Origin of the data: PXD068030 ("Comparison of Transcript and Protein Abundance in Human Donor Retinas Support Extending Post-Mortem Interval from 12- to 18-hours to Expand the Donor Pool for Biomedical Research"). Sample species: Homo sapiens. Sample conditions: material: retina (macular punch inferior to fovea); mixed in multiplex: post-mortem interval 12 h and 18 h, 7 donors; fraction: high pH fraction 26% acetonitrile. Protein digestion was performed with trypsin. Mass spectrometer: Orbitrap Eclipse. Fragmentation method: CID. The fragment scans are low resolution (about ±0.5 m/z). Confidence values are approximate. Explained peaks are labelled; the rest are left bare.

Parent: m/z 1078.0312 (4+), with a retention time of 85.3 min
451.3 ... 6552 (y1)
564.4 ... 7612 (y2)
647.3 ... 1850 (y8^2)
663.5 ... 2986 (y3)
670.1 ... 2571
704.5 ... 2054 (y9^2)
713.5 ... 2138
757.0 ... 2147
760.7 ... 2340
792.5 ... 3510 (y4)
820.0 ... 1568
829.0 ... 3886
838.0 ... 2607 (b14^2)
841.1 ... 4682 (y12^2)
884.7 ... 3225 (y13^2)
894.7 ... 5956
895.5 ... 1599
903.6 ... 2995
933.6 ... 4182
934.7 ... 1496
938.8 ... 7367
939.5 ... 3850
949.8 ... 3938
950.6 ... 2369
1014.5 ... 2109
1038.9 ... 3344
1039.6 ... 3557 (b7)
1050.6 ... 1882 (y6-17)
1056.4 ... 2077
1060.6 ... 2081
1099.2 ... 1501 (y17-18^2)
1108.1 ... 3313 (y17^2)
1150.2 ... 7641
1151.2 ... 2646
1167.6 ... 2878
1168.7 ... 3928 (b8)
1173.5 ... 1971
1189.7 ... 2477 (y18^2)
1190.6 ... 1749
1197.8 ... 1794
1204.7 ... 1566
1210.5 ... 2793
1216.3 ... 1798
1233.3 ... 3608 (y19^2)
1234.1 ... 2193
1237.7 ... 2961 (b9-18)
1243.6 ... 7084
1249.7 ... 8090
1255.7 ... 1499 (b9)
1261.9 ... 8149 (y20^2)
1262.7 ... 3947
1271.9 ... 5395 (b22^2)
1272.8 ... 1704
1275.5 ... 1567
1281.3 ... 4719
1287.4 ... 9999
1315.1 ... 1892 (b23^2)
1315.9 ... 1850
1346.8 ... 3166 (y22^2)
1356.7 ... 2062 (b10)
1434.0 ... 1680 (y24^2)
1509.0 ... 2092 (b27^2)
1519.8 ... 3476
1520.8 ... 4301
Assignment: (tmtpro)-YGSLNSLESTSSSGIGSYSTQMSGTDNPEQFEVLK(tmtpro) (confidence 0.99)
PTMs: a TMTpro tag on the N-terminus and a TMTpro tag on K35; Elemental formula: C172[13C]14H292N42[15N]4O68S; Theoretical neutral mass: 4308.0877 Da; Bond coverage: 19 of 34; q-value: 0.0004; Species: Homo sapiens; Observed mass: 4308.096 Da; Order not fixed by the main ion series: Y1-L7, S19-M22, G24-D26, P28-F31